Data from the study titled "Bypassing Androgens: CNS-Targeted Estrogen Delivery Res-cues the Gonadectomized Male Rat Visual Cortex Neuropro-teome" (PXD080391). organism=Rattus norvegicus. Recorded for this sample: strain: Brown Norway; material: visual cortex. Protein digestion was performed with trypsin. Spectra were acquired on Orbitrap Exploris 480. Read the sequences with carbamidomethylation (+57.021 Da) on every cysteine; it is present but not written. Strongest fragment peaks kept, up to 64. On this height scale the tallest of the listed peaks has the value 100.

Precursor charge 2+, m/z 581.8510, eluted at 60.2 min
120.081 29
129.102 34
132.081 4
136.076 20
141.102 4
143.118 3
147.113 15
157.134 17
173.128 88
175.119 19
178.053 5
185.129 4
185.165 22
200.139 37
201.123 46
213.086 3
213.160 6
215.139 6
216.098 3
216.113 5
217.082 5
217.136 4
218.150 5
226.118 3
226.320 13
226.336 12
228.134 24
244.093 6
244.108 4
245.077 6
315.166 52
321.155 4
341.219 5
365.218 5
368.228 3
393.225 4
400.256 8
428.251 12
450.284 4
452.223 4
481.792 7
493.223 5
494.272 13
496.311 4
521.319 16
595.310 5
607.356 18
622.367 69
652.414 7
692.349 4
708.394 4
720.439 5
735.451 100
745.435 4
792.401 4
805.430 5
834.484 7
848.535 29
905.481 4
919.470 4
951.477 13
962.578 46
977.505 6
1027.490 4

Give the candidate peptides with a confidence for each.
SLNILTAFRK, near certain, 99%

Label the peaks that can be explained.
120.081 imm(F)
129.102 y1-H2O
147.113 y1
173.128 a2
200.139 LN-CO internal
201.123 b2
215.139 LT internal
228.134 LN internal
315.166 b3
341.219 LNI internal
368.228 y6^2
400.256 a4
428.251 b4
450.284 y3
481.792 y8^2
521.319 y4
622.367 y5
735.451 y6
848.535 y7
962.578 y8

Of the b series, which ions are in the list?
b2, b3 and b4.

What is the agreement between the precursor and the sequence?
The mass error is +0.4 ppm, as the calculated m/z is 581.8508.

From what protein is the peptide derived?
Endoplasmic reticulum resident protein 29 (Erp29, P52555), residues 243 to 252.

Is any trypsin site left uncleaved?
The sequence shows 1: after R9.